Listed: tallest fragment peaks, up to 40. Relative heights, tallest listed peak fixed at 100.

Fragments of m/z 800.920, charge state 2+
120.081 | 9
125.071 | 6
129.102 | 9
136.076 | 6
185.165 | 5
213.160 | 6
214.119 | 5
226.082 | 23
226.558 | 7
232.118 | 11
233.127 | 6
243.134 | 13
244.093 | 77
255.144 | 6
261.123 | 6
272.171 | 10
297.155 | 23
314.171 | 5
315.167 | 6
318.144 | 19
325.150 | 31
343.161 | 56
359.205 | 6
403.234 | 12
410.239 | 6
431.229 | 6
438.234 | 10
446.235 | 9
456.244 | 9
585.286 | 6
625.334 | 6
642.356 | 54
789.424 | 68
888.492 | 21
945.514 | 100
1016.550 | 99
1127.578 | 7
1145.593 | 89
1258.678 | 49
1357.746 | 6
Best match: ENVLEAGVFPVSSPR - 0.99
PTMs: none | Bond coverage: 11 of 14 | From protein: Nucleotide sugar dehydrogenase (Ferpe_0090, H9U9Q9) | Position in protein: 196-210 | Organism: Fervidobacterium pennivorans | Measured neutral mass: 1599.825 Da | Peptide ends: one end was not made by the enzyme | Stretches of unproven order: E1-N2, P10-V11, P14-R15
Fragment matches:
120.081 imm. F
185.165 internal VL-CO
213.160 internal VL
214.119 internal NV
226.082 b2-H2O
243.134 internal LE
244.093 b2
255.144 y2-NH3
272.171 y2
314.171 internal LEA
315.167 a3
325.150 b3-H2O
343.161 b3
359.205 y3
431.229 internal FPVS
438.234 b4-H2O
446.235 y4
456.244 b4
585.286 b5
625.334 y6-NH3
642.356 y6
789.424 y7
888.492 y8
945.514 y9
1016.550 y10
1127.578 y11-H2O
1145.593 y11
1258.678 y12
1357.746 y13

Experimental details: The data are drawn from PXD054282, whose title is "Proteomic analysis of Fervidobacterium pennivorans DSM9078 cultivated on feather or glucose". Taxon: Fervidobacterium pennivorans DSM 9078. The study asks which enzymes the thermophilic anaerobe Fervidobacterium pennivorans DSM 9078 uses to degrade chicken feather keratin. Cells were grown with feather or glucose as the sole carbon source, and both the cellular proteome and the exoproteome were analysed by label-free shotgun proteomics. Sample details: strain: DSM 9078; genome: CP003260. Digestion was done with trypsin. Acquired on Orbitrap Exploris 480.